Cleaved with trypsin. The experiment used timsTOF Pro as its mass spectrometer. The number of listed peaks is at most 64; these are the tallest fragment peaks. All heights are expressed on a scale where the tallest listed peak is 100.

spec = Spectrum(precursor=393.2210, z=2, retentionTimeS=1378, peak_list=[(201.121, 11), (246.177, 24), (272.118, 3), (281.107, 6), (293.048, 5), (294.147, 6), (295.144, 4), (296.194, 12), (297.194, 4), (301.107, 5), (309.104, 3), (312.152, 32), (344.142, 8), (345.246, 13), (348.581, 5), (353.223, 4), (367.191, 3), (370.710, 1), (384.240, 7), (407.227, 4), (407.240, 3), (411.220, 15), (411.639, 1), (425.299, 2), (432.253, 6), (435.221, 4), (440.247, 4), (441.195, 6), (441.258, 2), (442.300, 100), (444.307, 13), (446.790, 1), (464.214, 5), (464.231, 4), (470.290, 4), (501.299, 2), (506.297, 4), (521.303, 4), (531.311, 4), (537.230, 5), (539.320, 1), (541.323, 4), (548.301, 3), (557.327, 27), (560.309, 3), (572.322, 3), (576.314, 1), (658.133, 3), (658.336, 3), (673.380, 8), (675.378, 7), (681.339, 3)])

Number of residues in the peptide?
7 residues long.

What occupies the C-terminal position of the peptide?
Lysine, written K.

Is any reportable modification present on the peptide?
None to report.

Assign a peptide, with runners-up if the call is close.
DIDPVVK (85%) / something else (15%)

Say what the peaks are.
| m/z | ion |
|---|---|
| 201.121 | a2 |
| 246.177 | y2 |
| 296.194 | int. PVV |
| 312.152 | int. DPV |
| 344.142 | b3 |
| 345.246 | y3 |
| 411.220 | int. DPVV |
| 441.195 | b4 |
| 442.300 | y4 |
| 539.320 | y5-H2O |
| 557.327 | y5 |

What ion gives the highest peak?
That peak, m/z 442.300, is y4: the last 4 residues (PVVK), charge 1+.

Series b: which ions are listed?
b3 and b4.

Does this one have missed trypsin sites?
No.